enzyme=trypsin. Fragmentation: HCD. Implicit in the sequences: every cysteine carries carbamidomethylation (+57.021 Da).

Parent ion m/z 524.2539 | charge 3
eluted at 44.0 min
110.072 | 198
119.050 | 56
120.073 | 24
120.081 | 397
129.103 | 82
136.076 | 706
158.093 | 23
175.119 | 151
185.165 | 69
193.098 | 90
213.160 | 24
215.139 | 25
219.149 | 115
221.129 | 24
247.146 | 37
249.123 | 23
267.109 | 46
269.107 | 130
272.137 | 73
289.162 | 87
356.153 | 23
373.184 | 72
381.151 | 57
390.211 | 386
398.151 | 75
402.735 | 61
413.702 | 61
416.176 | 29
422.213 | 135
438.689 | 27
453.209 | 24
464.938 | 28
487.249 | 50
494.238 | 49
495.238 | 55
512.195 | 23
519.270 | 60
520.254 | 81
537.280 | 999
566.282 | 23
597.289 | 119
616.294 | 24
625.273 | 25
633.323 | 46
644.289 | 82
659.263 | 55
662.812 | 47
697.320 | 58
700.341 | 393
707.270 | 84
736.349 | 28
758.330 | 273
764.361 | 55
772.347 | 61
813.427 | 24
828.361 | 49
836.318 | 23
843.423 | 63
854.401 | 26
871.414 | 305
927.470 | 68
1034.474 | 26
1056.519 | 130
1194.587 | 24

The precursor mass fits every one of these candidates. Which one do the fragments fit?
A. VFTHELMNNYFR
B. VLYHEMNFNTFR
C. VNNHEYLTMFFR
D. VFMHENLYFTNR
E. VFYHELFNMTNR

(D)
The number of matched b and y ions is 4 for A, 5 for B, 2 for C, 16 for D and 6 for E.

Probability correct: 99%
Peak identities: 110.072 [immonium H]; 120.081 [immonium F]; 136.076 [immonium Y]; 158.093 [y1-NH3]; 175.119 [y1]; 219.149 [a2]; 247.146 [b2]; 249.123 [b4-H2O++]; 267.109 [internal HE]; 269.107 [internal MH]; 272.137 [y2-NH3]; 289.162 [y2]; 373.184 [y3-NH3]; 381.151 [internal HEN]; 390.211 [y3]; 398.151 [internal MHE]; 416.176 [internal FMH]; 494.238 [internal HENL]; 512.195 [internal MHEN]; 519.270 [y4-H2O]; 520.254 [y4-NH3]; 537.280 [y4]; 597.289 [y9++]; 616.294 [a5]; 644.289 [b5]; 662.812 [y10++]; 700.341 [y5]; 736.349 [y11++]; 758.330 [b6]; 813.427 [y6]; 843.423 [a7]; 871.414 [b7]; 927.470 [y7]; 1034.474 [b8]; 1056.519 [y8]